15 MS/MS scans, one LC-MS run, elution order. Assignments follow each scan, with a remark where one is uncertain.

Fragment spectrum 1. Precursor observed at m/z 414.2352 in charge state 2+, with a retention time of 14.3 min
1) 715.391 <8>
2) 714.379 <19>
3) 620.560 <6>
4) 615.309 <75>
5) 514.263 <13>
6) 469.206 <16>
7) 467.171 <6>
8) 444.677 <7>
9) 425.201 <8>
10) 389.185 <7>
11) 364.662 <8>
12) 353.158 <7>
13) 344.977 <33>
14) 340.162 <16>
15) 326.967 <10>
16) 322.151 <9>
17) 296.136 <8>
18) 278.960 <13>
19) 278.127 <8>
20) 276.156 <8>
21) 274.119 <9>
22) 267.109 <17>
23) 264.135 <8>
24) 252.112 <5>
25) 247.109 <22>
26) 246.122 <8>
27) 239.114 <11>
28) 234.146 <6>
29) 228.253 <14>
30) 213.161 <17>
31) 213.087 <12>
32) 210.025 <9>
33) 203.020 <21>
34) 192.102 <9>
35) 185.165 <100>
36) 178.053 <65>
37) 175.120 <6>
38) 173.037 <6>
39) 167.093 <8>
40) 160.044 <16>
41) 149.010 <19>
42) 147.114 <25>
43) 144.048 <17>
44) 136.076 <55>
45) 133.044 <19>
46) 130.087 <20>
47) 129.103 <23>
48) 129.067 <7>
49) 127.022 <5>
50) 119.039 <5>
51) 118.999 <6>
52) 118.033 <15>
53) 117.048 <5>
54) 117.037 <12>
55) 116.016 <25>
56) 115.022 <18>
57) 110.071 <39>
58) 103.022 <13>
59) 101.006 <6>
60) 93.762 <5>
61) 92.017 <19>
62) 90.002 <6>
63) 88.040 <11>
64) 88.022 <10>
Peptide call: LVTTHEK
Confidence in the match: 0.80
Next best: none
Explained peaks: y1 (147.114) | y2 (276.156) | y4 (514.263) | y5 (615.309) | y6 (714.379) | b2 (213.161) | y1-H2O (129.103) | y1-NH3 (130.087) | a2 (185.165) | int TTH-H2O (322.151) | int TTH (340.162) | int TTHE (469.206) | imm(H) (110.071)

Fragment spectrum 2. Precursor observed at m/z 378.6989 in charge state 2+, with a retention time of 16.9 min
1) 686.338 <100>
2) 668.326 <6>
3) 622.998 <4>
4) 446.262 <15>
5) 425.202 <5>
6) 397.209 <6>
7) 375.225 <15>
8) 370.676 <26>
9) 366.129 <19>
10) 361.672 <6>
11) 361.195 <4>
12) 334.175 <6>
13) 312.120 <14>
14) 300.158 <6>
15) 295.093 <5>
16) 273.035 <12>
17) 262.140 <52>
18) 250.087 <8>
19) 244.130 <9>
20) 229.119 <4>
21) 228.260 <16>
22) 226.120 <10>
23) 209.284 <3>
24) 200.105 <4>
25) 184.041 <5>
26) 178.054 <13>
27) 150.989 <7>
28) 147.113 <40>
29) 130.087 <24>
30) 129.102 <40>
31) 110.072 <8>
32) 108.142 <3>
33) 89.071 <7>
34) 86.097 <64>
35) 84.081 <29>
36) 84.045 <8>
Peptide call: unidentified

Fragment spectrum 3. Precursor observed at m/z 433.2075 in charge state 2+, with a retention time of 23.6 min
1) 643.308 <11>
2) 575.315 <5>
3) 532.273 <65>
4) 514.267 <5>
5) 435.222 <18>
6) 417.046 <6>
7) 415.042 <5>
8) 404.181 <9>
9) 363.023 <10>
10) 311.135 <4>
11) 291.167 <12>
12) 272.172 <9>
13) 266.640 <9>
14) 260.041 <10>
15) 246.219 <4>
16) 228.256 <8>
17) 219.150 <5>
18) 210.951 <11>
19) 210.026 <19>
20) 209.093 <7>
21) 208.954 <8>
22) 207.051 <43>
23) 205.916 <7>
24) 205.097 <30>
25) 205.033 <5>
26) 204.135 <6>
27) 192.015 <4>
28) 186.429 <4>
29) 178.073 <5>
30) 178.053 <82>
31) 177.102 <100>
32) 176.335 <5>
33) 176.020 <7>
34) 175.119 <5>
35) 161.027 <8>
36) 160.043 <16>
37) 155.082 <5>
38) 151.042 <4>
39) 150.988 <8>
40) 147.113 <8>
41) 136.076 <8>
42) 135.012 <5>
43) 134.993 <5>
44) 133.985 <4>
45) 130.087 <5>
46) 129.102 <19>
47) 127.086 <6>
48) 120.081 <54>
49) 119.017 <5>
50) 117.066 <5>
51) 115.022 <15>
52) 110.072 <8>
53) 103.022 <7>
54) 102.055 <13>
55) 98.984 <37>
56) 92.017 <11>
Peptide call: GFEPGSSGK
Confidence in the match: 0.90
Next best: none
Error: +3.1 ppm | Bond coverage: 6 of 8 | From protein: Fibrillin-3 (DBV15_04486, A0A4S2KB25) | Residues: 1266-1274
Explained peaks: y1 (147.113) | y2 (204.135) | y3 (291.167) | y5 (435.222) | y6 (532.273) | y6(2+) (266.640) | b2 (205.097) | y1-H2O (129.102) | y1-NH3 (130.087) | y6-H2O (514.267) | y7-H2O (643.308) | a2 (177.102) | int PG-CO (127.086) | int PG (155.082) | imm(E) (102.055) | imm(F) (120.081)

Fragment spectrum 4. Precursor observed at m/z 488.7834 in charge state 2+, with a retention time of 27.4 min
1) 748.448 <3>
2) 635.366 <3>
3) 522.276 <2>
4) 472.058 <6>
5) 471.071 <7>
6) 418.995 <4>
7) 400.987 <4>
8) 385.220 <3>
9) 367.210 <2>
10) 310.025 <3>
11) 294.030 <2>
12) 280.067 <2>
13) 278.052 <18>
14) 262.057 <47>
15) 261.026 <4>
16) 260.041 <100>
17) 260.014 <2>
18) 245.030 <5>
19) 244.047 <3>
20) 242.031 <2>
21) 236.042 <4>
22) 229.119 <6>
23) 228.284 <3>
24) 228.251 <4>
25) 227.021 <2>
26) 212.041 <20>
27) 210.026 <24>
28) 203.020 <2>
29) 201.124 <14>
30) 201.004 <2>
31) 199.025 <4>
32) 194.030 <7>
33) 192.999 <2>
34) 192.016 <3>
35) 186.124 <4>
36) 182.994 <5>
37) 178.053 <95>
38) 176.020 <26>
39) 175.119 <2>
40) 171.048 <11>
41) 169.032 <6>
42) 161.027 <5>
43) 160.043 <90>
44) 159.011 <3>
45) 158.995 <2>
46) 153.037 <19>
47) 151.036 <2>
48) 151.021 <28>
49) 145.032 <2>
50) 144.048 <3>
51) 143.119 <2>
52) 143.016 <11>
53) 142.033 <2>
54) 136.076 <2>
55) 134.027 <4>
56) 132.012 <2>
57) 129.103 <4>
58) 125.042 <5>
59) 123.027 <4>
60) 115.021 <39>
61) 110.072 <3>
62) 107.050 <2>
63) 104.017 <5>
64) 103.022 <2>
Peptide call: DILLHHTK
Confidence in the match: 0.55
Next best: none
Explained peaks: y3 (385.220) | y4 (522.276) | y5 (635.366) | y6 (748.448) | b2 (229.119) | y1-H2O (129.103) | y3-H2O (367.210) | a2 (201.124) | imm(H) (110.072)

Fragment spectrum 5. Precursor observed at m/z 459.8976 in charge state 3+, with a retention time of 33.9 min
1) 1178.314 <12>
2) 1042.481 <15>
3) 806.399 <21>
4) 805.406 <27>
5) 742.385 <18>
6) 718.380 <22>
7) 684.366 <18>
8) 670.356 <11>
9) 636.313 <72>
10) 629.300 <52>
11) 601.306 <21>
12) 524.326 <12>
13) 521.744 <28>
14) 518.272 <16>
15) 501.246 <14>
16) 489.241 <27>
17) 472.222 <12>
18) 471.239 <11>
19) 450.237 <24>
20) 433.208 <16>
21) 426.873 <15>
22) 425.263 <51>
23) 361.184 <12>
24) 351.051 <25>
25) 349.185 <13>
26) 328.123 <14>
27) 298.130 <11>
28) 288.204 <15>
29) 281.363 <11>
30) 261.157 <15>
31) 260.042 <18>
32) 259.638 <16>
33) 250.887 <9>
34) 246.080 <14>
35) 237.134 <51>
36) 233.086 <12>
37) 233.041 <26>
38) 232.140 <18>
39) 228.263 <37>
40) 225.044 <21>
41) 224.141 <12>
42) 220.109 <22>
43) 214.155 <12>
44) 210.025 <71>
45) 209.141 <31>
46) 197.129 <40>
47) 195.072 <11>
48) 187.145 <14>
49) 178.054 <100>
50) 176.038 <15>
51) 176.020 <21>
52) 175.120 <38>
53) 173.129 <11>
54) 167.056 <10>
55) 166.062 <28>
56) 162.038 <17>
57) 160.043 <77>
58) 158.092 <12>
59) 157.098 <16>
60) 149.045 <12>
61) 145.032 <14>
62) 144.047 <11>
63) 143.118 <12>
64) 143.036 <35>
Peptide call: TRENQIFQEGR
Confidence in the match: 0.90
Next best: none
Error: -6.3 ppm | Bond coverage: 7 of 10
Explained peaks: y1 (175.120) | y2 (232.140) | y3 (361.184) | y4 (489.241) | y5 (636.313) | b4 (501.246) | b5 (629.300) | b6 (742.385) | y1-NH3 (158.092) | y4-H2O (471.239) | y4-NH3 (472.222) | a5 (601.306)

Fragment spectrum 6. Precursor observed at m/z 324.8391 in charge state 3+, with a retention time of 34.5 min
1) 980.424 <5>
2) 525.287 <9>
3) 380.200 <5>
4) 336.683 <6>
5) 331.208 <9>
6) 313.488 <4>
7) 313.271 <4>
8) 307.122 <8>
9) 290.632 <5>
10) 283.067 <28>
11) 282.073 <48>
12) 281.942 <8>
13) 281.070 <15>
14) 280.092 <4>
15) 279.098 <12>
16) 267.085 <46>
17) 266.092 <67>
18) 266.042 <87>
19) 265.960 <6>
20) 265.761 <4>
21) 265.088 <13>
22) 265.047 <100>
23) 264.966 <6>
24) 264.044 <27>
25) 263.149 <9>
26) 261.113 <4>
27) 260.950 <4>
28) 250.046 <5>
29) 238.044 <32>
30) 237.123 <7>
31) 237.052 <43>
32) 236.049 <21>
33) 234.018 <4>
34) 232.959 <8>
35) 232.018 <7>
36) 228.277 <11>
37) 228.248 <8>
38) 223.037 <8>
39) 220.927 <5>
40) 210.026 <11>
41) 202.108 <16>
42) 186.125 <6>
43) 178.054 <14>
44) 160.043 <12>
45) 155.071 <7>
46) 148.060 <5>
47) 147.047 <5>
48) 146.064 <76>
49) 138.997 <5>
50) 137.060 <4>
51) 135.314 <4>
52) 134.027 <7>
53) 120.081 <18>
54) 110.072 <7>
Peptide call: NVSFGHVGR
Confidence in the match: 0.55
Next best: none
Explained peaks: y3 (331.208) | y5 (525.287) | y5(2+) (263.149) | y6(2+) (336.683) | y7(2+) (380.200) | a2 (186.125) | imm(H) (110.072) | imm(F) (120.081)

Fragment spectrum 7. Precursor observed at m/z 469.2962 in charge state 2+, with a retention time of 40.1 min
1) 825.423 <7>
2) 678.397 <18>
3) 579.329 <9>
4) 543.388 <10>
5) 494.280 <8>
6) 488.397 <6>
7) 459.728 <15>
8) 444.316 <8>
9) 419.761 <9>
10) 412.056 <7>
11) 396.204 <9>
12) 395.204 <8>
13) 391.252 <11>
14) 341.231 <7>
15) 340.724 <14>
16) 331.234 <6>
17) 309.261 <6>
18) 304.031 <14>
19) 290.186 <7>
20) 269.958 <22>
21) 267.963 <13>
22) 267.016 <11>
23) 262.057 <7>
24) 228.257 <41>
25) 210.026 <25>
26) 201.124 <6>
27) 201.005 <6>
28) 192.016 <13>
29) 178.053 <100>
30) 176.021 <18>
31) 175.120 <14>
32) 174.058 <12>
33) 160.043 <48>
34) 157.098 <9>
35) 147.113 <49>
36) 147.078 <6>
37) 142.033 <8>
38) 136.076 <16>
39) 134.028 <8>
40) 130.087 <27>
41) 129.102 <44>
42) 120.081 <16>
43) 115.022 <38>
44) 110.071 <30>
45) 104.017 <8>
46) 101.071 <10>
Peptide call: VGTHVLAIK
Confidence in the match: 0.99
Next best: none
Error: +2.3 ppm | Bond coverage: 8 of 8
Explained peaks: y1 (147.113) | y3 (331.234) | y4 (444.316) | y5 (543.388) | y6(2+) (340.724) | y7(2+) (391.252) | y8(2+) (419.761) | b2 (157.098) | b4 (395.204) | b5 (494.280) | b7 (678.397) | y1-NH3 (130.087) | a2 (129.102) | imm(H) (110.071)

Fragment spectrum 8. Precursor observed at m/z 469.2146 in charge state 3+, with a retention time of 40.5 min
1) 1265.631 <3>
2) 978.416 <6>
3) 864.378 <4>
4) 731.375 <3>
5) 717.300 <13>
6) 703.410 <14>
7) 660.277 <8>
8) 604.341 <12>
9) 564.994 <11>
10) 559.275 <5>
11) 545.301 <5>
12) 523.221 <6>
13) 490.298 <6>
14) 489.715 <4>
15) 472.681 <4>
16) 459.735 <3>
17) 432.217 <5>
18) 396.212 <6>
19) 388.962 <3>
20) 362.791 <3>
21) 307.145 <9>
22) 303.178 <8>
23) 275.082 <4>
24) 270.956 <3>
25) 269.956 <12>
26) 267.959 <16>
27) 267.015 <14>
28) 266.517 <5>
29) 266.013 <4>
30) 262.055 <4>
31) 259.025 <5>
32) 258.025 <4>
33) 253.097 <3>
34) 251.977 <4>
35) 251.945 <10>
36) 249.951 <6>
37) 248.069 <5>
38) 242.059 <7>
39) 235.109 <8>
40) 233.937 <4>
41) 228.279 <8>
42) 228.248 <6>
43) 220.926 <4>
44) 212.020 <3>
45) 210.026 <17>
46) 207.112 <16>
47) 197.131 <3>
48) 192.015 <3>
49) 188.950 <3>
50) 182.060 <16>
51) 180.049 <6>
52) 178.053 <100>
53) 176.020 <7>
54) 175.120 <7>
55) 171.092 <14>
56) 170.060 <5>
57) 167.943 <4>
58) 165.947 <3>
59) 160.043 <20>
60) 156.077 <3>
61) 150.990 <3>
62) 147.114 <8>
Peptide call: no confident match

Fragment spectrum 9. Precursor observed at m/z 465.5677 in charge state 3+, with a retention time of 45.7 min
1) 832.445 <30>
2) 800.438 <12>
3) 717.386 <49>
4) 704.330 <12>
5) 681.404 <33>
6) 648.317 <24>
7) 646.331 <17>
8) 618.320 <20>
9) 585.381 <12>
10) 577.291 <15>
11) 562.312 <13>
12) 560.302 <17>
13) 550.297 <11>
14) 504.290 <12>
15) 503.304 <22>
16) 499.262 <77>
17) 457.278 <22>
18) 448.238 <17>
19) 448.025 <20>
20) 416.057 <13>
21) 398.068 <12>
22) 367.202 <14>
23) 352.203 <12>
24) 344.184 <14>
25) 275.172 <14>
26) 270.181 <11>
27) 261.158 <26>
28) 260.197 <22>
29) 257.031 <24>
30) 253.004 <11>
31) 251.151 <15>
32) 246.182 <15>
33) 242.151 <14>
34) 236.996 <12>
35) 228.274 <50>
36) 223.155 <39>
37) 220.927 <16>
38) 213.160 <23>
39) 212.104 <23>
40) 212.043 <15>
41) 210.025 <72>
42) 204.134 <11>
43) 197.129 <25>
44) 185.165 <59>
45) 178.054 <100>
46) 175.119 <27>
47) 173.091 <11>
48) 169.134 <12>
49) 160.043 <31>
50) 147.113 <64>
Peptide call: RNIDFTAEDSVK
Confidence in the match: 0.85
Next best: none
Error: -1.8 ppm | Bond coverage: 7 of 11
Explained peaks: y1 (147.113) | y2 (246.182) | y4 (448.238) | y5 (577.291) | y6 (648.317) | b4 (499.262) | b5 (646.331) | b3-NH3 (367.202)

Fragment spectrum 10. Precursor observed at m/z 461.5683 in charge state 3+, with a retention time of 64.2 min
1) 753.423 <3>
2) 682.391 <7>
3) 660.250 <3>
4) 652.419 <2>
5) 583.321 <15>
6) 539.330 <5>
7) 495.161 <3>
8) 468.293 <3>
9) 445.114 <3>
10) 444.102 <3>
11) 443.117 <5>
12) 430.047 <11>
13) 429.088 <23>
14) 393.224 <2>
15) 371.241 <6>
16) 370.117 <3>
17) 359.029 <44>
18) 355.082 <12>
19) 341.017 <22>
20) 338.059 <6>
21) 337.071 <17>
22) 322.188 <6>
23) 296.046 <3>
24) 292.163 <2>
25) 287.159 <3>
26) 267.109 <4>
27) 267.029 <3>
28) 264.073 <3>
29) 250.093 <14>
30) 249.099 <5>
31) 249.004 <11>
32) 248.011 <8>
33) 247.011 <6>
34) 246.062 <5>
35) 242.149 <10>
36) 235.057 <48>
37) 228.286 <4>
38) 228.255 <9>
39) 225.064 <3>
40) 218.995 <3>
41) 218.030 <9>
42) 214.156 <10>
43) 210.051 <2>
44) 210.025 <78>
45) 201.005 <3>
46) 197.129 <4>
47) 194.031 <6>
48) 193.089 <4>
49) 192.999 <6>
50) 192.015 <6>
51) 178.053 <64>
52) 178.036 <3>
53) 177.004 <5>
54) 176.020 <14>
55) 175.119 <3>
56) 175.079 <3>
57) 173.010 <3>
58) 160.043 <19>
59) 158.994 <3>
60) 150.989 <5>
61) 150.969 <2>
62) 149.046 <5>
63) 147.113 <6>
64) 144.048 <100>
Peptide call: EHMDFAIAHLAK
Confidence in the match: 0.55
Next best: none
Explained peaks: y1 (147.113) | y4 (468.293) | y5 (539.330) | y6 (652.419) | b2 (267.109) | b5 (660.250) | b2-H2O (249.099) | b4-H2O (495.161)

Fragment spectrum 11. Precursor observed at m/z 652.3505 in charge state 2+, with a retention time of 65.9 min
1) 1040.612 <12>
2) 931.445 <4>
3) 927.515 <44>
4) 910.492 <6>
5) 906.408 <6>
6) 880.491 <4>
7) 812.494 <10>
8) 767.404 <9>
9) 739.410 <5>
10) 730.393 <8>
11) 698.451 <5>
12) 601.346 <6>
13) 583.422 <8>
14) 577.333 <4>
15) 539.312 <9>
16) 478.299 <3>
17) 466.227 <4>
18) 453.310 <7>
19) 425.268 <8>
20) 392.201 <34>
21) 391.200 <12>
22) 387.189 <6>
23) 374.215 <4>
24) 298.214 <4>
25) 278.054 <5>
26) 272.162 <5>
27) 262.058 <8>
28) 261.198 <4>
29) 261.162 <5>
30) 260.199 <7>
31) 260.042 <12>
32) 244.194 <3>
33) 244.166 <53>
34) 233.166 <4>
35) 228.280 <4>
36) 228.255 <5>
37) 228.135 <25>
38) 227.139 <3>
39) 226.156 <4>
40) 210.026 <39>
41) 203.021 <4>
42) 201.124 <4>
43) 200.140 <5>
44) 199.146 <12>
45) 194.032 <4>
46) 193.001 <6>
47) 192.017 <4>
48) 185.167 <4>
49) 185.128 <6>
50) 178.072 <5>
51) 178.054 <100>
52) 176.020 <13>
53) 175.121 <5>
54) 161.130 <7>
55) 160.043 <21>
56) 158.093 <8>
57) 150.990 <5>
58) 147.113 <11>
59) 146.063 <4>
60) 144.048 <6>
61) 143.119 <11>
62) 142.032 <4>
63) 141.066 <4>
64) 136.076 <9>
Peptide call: not identified

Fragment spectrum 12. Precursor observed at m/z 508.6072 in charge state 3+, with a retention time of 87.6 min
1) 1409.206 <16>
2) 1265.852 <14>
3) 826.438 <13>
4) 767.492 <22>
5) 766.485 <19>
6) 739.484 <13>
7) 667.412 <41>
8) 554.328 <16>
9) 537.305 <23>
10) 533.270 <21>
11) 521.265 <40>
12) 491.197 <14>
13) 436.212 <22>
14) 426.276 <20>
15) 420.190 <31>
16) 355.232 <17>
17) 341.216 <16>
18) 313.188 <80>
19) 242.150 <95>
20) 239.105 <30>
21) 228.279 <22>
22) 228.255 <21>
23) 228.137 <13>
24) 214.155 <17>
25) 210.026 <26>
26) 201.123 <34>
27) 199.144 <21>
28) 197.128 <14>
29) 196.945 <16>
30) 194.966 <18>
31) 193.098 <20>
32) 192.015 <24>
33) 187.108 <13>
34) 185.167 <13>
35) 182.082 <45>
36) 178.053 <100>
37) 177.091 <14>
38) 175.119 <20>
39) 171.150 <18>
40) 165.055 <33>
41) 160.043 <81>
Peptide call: not identified

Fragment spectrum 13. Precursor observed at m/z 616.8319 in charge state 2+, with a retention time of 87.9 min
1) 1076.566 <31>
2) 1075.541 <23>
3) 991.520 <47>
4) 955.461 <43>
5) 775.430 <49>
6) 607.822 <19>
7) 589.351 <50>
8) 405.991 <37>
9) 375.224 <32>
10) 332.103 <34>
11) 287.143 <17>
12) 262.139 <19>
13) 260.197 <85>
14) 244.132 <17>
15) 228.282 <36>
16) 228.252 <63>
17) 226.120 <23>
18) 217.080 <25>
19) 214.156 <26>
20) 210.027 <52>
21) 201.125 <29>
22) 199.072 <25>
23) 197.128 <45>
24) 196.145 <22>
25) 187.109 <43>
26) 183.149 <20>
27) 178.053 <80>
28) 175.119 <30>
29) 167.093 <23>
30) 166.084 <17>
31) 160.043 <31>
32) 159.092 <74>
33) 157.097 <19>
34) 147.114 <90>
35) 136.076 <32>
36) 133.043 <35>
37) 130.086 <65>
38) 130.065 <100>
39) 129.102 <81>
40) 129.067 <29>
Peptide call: QLSEWTLDLK
Confidence in the match: 0.95
Next best: none
Error: +3.6 ppm | Bond coverage: 6 of 9
Explained peaks: y1 (147.114) | y2 (260.197) | y3 (375.224) | y5 (589.351) | y6 (775.430) | y8 (991.520) | y1-H2O (129.102) | y1-NH3 (130.086) | b8-H2O (955.461) | a2 (214.156) | precursor-H2O(2+) (607.822) | imm(W) (159.092)

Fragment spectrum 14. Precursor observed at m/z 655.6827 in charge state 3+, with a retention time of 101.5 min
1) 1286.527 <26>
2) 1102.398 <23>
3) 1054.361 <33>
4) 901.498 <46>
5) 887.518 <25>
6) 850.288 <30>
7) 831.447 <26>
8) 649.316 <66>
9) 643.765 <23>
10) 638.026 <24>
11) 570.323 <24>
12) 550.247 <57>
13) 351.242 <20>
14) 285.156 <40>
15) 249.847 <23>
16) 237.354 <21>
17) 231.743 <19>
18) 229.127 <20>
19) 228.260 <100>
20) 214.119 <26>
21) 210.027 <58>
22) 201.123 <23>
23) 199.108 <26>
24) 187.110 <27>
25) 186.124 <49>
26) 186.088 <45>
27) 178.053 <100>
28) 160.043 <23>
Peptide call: unknown

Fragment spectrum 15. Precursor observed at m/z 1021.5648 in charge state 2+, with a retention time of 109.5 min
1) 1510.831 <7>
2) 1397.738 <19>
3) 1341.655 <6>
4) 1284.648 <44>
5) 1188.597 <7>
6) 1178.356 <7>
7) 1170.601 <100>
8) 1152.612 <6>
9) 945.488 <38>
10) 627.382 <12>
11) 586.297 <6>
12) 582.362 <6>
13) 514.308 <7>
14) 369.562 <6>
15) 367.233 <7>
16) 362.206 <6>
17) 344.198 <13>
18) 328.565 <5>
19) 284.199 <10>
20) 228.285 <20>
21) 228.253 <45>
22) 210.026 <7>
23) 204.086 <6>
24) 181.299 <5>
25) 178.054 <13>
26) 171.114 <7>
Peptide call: AVLFTLLNPQPNGAGFAGVR
Confidence in the match: 0.90
Next best: none
Error: +2.0 ppm | Bond coverage: 7 of 19
Explained peaks: y10 (945.488) | y12 (1170.601) | y13 (1284.648) | y14 (1397.738) | y15 (1510.831) | b2 (171.114) | b3 (284.199) | b5-H2O (514.308) | b6-H2O (627.382)

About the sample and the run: Material from Temnothorax nylanderi was analysed. The study asks how the cestode Anomotaenia brevis changes its ant intermediate host Temnothorax nylanderi, which lives longer and changes behaviour and colour when infected. Haemolymph proteomes of infected ants and uninfected ants were compared to find parasite-secreted proteins and shifts in host proteins. Protease: trypsin. The instrument in this experiment was Q Exactive HF; ions were fragmented by HCD.